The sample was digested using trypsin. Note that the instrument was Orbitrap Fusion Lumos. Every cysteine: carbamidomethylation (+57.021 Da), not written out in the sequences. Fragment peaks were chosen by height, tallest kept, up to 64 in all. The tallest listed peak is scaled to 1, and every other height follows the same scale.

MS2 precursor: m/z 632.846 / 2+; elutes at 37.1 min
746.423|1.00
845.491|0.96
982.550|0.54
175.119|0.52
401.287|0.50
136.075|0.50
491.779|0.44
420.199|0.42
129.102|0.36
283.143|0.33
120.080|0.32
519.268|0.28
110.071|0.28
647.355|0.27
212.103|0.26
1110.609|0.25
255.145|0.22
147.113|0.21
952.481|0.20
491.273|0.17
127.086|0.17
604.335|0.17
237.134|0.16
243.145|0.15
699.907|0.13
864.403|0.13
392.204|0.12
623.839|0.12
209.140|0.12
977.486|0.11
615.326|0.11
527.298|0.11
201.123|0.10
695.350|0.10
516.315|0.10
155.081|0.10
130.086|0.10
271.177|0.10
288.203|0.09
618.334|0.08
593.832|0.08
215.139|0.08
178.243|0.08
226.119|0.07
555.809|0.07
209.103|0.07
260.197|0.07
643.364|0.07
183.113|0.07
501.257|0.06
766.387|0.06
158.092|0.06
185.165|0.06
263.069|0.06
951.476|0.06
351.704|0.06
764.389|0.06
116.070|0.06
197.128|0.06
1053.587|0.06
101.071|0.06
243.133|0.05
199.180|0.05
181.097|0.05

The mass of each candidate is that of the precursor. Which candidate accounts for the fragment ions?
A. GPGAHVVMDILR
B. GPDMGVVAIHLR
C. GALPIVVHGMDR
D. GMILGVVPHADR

A
How many b and y ions does each candidate match? 22 for A, 7 for B, 2 for C and 2 for D.

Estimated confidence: almost certain, 99%
Fragment annotation:
175.119  y1
288.203  y2
401.287  y3
516.315  y4
647.355  y5
746.423  y6
845.491  y7
982.550  y8
491.779  y8²⁺
1053.587  y9
527.298  y9²⁺
1110.609  y10
555.809  y10²⁺
604.335  y11²⁺
155.081  b2
212.103  b3
283.143  b4
420.199  b5
519.268  b6
618.334  b7
864.403  b9
977.486  b10
158.092  y1-NH3
271.177  y2-NH3
501.257  b6-H2O
127.086  a2
255.145  a4
392.204  a5
491.273  a6
623.839  precursor-H2O²⁺
209.103  int AH
209.140  int HV-CO
226.119  int PGA
237.134  int HV
110.071  H immonium